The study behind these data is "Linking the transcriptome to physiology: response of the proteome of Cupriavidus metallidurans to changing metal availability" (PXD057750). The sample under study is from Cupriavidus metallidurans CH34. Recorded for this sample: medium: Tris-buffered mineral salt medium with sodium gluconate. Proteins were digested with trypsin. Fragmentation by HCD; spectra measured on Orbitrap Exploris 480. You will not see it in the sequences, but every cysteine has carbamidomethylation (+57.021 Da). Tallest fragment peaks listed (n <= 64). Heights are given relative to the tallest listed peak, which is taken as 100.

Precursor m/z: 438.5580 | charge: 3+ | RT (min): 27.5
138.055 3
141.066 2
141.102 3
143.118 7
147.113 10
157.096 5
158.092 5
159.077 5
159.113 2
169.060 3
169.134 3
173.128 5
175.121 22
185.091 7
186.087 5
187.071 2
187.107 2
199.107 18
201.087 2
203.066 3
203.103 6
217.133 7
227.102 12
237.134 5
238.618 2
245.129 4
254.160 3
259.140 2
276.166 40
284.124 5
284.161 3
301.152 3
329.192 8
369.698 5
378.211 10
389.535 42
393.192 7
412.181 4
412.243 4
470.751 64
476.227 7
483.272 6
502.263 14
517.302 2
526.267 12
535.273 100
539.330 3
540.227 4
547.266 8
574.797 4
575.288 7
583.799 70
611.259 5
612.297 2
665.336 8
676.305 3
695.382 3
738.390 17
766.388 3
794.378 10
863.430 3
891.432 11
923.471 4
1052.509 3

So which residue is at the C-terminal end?
Arginine (R).

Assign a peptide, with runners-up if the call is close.
- FPEGQPRPETR (prob. 0.99)

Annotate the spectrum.
158.092 = y1-NH3, 159.077 = EG-CO internal, 169.060 = EG-H2O internal, 175.121 = y1, 186.087 = GQ internal, 187.071 = EG internal, 199.107 = PE-CO internal, 217.133 = a2, 227.102 = PE internal, 245.129 = b2, 254.160 = PR internal, 259.140 = y2-NH3, 276.166 = y2, 284.124 = PEG internal, 369.698 = y6-NH3²⁺, 378.211 = y6²⁺, 389.535 = y10³⁺, 412.181 = PEGQ internal, 470.751 = y8²⁺, 502.263 = y4, 526.267 = y9-H2O²⁺, 535.273 = y9²⁺, 574.797 = y10-H2O²⁺, 575.288 = y10-NH3²⁺, 583.799 = y10²⁺, 665.336 = PEGQPR internal, 738.390 = y6-NH3, 923.471 = y8-NH3, 1052.509 = y9-NH3